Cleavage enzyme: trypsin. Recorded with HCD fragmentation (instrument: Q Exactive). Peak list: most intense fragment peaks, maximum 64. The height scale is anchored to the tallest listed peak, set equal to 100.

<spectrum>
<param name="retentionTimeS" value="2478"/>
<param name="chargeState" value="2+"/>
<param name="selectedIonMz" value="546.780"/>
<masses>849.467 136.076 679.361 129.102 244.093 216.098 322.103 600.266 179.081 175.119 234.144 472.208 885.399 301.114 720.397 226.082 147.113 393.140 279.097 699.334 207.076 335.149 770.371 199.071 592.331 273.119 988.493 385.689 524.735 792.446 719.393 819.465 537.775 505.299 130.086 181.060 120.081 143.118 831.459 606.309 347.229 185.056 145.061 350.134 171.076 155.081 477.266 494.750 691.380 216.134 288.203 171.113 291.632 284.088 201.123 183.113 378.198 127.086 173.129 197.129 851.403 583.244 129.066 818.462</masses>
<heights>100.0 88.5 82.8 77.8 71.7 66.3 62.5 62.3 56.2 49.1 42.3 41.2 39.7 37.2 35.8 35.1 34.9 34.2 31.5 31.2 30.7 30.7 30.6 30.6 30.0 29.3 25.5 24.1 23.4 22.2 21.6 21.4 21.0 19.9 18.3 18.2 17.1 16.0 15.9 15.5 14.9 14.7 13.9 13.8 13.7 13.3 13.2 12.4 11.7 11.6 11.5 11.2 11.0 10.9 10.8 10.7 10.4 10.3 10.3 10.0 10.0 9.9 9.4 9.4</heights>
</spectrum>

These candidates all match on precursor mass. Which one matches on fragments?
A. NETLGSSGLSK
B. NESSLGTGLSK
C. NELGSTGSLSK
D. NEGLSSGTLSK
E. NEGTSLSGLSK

Answer: D
The matched b and y ions number 5 for A, 6 for B, 7 for C, 10 for D and 7 for E.

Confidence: 99%
Ions assigned: y1-18 at 129.102 | y1-17 at 130.086 | y1 at 147.113 | a2 at 216.098 | y2-18 at 216.134 | b2-18 at 226.082 | y2 at 234.144 | b2 at 244.093 | a3 at 273.119 | b3-17 at 284.088 | b3 at 301.114 | y3 at 347.229 | y5 at 505.299 | precursor-18(2+) at 537.775 | y6 at 592.331 | y7 at 679.361 | y8 at 792.446 | y9-18 at 831.459 | y9 at 849.467